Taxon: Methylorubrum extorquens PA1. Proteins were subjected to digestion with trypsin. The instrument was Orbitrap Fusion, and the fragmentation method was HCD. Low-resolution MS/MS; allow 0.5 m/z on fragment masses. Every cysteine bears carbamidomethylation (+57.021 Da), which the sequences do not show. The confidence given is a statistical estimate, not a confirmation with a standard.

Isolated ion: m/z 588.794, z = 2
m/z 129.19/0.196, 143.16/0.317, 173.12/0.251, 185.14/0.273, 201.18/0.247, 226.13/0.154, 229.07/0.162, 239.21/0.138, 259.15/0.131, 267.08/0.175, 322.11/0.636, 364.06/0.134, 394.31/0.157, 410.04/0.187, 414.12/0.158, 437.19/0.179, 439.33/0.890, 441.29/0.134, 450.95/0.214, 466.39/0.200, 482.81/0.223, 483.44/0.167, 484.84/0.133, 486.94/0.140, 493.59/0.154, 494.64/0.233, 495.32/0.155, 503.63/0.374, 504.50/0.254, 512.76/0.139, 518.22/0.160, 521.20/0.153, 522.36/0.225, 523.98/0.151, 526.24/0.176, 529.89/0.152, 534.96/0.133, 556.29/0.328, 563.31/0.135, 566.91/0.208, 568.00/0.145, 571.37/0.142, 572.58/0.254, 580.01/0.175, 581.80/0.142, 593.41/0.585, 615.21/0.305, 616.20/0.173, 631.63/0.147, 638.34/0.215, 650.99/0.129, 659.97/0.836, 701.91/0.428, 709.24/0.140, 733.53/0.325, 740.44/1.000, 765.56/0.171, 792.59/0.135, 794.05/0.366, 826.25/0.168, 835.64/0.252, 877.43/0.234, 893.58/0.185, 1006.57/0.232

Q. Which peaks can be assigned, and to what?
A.
y2 +FR 322.11
y4 +AE 522.36
y5 +A 593.41
y6 +F 740.44
y7 +H 877.43
y7 2+ 439.33
y8 +E 1006.57
y8 2+ 503.63
b4 437.19
a2 143.16
p-H2O 2+ 580.01

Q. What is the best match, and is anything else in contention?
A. AVEHFAAEFR
Assignment confidence: 99%

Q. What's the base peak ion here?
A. The signal at m/z 740.44 is annotated y6: the last 6 residues (FAAEFR), charge 1+.

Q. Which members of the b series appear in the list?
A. b4.

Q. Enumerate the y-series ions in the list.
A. y2, y4, y5, y6, y7 and y8.